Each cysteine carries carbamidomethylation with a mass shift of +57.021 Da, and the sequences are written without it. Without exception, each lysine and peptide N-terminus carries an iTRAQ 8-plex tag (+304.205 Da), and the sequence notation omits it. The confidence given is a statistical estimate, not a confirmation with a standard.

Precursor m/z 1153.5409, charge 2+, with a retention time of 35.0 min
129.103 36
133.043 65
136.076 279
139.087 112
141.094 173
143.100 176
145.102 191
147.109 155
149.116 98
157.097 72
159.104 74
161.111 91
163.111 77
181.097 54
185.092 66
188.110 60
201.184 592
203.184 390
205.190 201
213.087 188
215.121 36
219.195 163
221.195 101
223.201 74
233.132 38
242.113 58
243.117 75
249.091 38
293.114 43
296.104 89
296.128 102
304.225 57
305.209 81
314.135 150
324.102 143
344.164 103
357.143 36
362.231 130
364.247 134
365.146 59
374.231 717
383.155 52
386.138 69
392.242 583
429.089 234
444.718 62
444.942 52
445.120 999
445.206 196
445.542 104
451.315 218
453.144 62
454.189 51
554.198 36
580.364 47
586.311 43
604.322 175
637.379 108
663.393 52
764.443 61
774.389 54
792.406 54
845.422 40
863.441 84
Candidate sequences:
- SPDTSAYCYETM(ox)EK, 90%
Formula: C84[13C]14H152N22[15N]2O35S2
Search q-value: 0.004
Measured neutral mass: 2305.067 Da
Interpreted peaks: 392.242: b1, 136.076: immonium Y, 451.315: y1, 604.322: b3, 364.247: a1, 863.441: b6, 305.209: intact tag, 133.043: immonium C(cam), 764.443: y4-CH4SO, 792.406: b5, 774.389: b5-H2O, 663.393: y3-CH4SO, 580.364: y2, 586.311: b3-H2O, 845.422: b6-H2O

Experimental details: Sample species: Rattus rattus. Recorded for this sample: material: INS-1E insulinoma cells; strain: INS-1E. The protease used was trypsin. The peptide ions were fragmented by HCD; the mass spectrometer was LTQ Orbitrap Velos.